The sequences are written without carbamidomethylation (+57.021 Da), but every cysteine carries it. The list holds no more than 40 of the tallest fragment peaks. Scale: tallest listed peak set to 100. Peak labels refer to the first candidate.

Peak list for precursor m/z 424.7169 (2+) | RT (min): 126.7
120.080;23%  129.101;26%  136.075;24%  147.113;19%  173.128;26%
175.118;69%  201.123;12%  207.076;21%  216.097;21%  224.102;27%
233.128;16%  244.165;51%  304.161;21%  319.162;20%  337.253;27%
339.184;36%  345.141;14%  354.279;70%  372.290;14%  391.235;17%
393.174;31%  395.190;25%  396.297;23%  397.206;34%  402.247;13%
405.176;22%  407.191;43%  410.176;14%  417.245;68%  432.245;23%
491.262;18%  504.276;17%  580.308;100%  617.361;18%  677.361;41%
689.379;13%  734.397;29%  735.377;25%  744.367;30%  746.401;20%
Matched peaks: 136.075 = imm Y | 175.118 = y1 | 304.161 = y2 | 339.184 = y5++ | 417.245 = y3 | 580.308 = y4 | 677.361 = y5
Top candidate: NGPYLER - firm, 99%
Share of listed intensity explained: 31%
Cleavages seen: 5 of 6
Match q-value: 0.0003
Protein: DNA topoisomerase 1 (topA, P9WG49)
Residues: 662-668
Organism: Mycobacterium tuberculosis
Precursor neutral mass: 847.419 Da
Order not fixed by the main ion series: N1-G2

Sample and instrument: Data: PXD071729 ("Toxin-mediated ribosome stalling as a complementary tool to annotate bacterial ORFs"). The sample comes from Mycobacterium tuberculosis H37Rv. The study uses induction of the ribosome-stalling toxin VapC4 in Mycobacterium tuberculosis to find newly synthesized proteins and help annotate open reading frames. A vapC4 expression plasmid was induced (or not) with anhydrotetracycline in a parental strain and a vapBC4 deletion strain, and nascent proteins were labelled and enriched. Proteins were cut into peptides with trypsin. Mass spectrometer: Orbitrap Eclipse.